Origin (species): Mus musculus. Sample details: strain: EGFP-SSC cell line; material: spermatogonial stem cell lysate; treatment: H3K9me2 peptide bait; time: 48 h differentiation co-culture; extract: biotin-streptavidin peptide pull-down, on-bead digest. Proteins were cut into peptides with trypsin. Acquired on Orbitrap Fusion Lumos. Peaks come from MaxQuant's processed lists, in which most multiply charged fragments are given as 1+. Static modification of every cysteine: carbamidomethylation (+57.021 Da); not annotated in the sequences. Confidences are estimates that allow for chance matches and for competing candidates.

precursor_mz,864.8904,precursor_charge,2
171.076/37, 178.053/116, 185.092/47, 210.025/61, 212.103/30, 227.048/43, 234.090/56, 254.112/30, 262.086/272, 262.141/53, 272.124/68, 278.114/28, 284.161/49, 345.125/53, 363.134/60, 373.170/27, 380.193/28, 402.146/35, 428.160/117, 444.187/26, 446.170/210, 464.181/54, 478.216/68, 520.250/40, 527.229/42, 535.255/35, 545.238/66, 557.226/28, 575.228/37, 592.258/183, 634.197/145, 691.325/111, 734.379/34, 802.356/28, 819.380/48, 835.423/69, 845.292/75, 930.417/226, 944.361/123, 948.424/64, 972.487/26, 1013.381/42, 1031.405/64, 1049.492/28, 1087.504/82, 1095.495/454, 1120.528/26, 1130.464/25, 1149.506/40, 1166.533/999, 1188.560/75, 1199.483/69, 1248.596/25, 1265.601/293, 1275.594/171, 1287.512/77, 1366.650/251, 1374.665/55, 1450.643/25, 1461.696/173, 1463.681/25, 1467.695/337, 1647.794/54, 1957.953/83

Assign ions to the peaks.
* 262.141 = y2
* 478.216 = y4
* 592.258 = y5
* 691.325 = y6
* 819.380 = y7
* 948.424 = y8
* 1095.495 = y9
* 1166.533 = y10
* 1265.601 = y11
* 1366.650 = y12
* 1467.695 = y13
* 262.086 = b2
* 363.134 = b3
* 464.181 = b4
* 373.170 = y3-H2O
* 575.228 = y5-NH3
* 802.356 = y7-NH3
* 930.417 = y8-H2O
* 1149.506 = y10-NH3
* 345.125 = b3-H2O
* 446.170 = b4-H2O
* 545.238 = b5-H2O
* 234.090 = a2

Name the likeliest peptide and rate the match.
* TCTTVAFT[Formyl]QVNSEDK (90%)

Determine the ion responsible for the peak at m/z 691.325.
m/z 691.325 is labelled y6, which refers to the last 6 residues (VNSEDK), charge 1+.